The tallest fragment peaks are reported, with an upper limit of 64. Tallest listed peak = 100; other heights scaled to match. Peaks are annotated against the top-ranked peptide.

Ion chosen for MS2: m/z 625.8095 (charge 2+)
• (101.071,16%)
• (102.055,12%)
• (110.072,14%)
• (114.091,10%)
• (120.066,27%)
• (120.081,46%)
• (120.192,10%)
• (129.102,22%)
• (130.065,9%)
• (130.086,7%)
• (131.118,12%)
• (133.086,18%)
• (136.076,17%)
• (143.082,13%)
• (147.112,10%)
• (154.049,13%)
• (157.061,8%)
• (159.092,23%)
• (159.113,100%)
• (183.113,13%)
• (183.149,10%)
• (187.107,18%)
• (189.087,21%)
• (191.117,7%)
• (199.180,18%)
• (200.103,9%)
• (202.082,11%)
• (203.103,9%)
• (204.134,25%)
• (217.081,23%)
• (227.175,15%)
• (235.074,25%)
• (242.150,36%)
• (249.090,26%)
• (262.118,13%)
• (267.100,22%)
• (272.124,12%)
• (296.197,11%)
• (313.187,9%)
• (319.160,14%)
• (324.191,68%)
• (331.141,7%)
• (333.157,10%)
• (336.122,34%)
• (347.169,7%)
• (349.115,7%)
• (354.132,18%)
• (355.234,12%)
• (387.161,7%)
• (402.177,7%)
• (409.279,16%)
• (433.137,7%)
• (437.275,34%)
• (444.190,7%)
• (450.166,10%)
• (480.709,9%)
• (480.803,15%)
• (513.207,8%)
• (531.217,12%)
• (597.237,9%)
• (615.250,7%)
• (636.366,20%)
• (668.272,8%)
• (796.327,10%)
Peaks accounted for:
ion	m/z
y1 +T	120.066
y2 +M[+15.9949]	267.100
y3 +S	354.132
y5 +FN	615.250
b3 +[-17.0265]-QVL	324.191
b4 +L	437.275
b6 +QA	636.366
y1-H2O	102.055
y2-CH4SO	203.103
y2-H2O	249.090
y3-H2O	336.122
y4-H2O	450.166
y5-H2O	597.237
y6-H2O	668.272
y7-H2O	796.327
a2	183.113
a3	296.197
a4	409.279
internal-LQA	313.187
internal-AFN	333.157
internal-QAF	347.169
internal-NSM[+15.9949]	349.115
internal-LLQ	355.234
Imm-Q	101.071
Imm-F	120.081
Top candidate: [-17.0265]-QVLLQAFNSM[+15.9949]T [99%]
Formula: C55H87N13O18S | Precursor mass error: +2.5 ppm | Share of listed intensity explained: 43% | Cleavages seen: 6 of 10 | Protein match: RNA-binding protein 42 (Dmel\CG2931, Q9VND7) | Location: 292-302 | Protein's organism: Drosophila melanogaster | Residues whose order the peaks leave open: Q1-L3, Q5-A6, F7-N8

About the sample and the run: Sample organism: Drosophila melanogaster. Digestion of the proteins employed trypsin. The fragmentation method was HCD, and the measurements were made on Q Exactive.